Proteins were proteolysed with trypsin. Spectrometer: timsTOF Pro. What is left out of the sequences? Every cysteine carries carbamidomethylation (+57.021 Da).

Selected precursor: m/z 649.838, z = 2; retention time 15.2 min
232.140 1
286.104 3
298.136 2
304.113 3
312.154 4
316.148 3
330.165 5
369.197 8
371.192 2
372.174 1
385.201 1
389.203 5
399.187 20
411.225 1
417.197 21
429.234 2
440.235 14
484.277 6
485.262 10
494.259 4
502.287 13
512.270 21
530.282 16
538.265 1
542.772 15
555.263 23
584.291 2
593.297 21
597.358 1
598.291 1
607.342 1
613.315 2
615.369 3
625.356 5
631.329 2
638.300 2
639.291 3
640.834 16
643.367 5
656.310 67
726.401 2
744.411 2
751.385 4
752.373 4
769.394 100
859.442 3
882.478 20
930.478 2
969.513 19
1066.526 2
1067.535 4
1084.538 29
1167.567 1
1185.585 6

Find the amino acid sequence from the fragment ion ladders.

The precursor ion at m/z 649.838 carries charge 2+, so its neutral mass is 1297.661 Da.

Reading the y ions from the C-terminus, with water plus a proton (19.018) as the start:
y2 232.140: +213.122 = possibly G + R, or N + V
y3 369.197: +137.057 = H
y4 440.235: +71.038 = A
y5 555.263: +115.028 = D
y6 656.310: +101.047 = T
y7 769.394: +113.084 = L/I
y8 882.478: +113.084 = L/I
y9 969.513: +87.035 = S
y10 1084.538: +115.025 = D
y11 1185.585: +101.047 = T
Gap between the last y ion and the whole peptide (MH+): 113.08 = L/I

With a proton (1.007) as the starting point, the b ladder from the N-terminus reads:
b? 330.165: +329.158 = a gap, not read here
b? 417.197: +87.032 = S
b? 530.282: +113.085 = L/I
b? 643.367: +113.085 = L/I
b? 744.411: +101.044 = T
b? 859.442: +115.031 = D
b? 930.478: +71.036 = A
b? 1067.535: +137.057 = H
Final b -> MH+ less water: 213.12 = possibly G + R, or N + V

Putting the steps together: LTDSLLTDAH[213.122 Da]. This is not a full sequence. L is written for L/I.

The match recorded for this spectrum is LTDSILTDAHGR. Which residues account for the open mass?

213.122 = GR (calculated 213.123)
Calculated mass 1297.663 Da; observed 1297.661 Da.

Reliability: secure, 99%
Marked peaks: 232.140 is y2, 286.104 is int. TDS-H2O, 304.113 is int. TDS, 312.154 is b3-H2O, 316.148 is int. DSI, 330.165 is b3, 369.197 is y3, 385.201 is y7(2+), 389.203 is a4, 399.187 is b4-H2O, 417.197 is b4, 429.234 is int. DSIL, 440.235 is y4, 485.262 is y9(2+), 502.287 is a5, 512.270 is b5-H2O, 530.282 is b5, 542.772 is y10(2+), 555.263 is y5, 584.291 is y11-H2O(2+), 593.297 is y11(2+), 615.369 is a6, 625.356 is b6-H2O, 638.300 is y6-H2O, 640.834 is precursor-H2O(2+), 643.367 is b6, 656.310 is y6, 726.401 is b7-H2O, 744.411 is b7, 751.385 is y7-H2O, 752.373 is y7-NH3, 769.394 is y7, 859.442 is b8, 882.478 is y8, 930.478 is b9, 969.513 is y9, 1066.526 is y10-H2O, 1067.535 is b10, 1084.538 is y10, 1167.567 is y11-H2O, 1185.585 is y11